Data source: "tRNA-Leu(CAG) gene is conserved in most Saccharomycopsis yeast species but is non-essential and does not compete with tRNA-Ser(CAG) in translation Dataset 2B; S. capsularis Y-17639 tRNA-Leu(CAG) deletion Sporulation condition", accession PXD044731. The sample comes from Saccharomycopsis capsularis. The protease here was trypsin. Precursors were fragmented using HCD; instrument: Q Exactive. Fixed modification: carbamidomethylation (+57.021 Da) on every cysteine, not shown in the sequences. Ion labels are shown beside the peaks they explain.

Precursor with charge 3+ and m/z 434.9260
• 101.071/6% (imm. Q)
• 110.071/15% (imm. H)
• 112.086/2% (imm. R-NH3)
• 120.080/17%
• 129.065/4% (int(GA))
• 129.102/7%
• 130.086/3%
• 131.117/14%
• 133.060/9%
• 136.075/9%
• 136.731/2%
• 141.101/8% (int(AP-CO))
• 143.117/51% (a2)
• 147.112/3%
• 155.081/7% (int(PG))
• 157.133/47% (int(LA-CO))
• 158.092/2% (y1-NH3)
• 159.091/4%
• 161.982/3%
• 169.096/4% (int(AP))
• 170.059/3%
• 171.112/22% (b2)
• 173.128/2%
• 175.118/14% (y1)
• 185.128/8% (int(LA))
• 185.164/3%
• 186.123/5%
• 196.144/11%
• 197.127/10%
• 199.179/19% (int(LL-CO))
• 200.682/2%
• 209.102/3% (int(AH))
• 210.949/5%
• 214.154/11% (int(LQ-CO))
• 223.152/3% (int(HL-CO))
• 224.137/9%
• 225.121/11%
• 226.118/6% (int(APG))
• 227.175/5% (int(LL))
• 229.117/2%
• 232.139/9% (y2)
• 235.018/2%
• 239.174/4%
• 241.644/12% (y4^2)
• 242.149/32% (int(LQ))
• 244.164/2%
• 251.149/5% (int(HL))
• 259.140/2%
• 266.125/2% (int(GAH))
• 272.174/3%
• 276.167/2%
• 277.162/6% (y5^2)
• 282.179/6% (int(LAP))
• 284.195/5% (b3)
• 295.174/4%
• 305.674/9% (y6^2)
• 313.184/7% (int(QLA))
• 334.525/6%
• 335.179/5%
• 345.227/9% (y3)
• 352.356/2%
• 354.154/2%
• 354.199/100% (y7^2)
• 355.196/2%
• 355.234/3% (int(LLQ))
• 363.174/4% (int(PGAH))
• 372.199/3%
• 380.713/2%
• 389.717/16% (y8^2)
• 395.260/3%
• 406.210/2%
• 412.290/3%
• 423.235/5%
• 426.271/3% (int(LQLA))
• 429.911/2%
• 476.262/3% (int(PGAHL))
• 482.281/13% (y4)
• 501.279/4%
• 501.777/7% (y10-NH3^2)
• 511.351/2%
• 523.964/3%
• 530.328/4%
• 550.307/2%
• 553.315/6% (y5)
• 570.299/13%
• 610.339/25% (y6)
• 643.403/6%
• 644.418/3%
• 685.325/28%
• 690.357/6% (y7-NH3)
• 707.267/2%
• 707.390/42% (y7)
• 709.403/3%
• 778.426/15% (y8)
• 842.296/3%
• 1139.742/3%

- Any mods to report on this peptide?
  No modifications to list.

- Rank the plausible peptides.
  1) GLLQLAPGAHLGR, 0.99

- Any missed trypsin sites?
  None present.

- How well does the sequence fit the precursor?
  The mass error is -0.5 ppm, as the calculated m/z is 434.9262.

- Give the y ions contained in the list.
  y1, y2, y3, y4, y5, y6, y7 and y8.

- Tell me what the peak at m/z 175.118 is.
  m/z 175.118 is due to y1, that is, the last residue (R), charge 1+.